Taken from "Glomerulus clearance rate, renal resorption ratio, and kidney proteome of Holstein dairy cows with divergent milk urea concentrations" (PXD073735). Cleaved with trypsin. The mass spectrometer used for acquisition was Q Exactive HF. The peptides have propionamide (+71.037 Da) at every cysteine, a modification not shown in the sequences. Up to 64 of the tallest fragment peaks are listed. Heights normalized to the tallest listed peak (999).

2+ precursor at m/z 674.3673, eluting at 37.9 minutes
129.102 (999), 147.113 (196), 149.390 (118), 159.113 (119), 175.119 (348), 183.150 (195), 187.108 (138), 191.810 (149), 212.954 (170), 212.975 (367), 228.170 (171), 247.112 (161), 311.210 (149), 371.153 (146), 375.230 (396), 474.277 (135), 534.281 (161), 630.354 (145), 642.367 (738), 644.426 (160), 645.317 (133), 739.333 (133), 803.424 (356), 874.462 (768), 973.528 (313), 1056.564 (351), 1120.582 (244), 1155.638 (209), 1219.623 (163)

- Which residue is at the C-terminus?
  Arginine (R).

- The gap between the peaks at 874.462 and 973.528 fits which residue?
  The residue mass of valine (V) is 99.068, which matches the gap of 99.066.

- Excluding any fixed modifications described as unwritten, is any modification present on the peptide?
  Affirmative: oxidation on M3.

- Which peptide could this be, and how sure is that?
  {"KVM[Oxidation]VAEALDISR": 0.99}

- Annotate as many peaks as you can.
  175.119 -> y1, 375.230 -> y3, 803.424 -> y7, 874.462 -> y8, 973.528 -> y9, 1219.623 -> y11, 228.170 -> b2, 474.277 -> b4, 1056.564 -> y10-CH4SO, 1155.638 -> y11-CH4SO, 311.210 -> b3-CH4SO, 642.367 -> precursor-CH4SO^2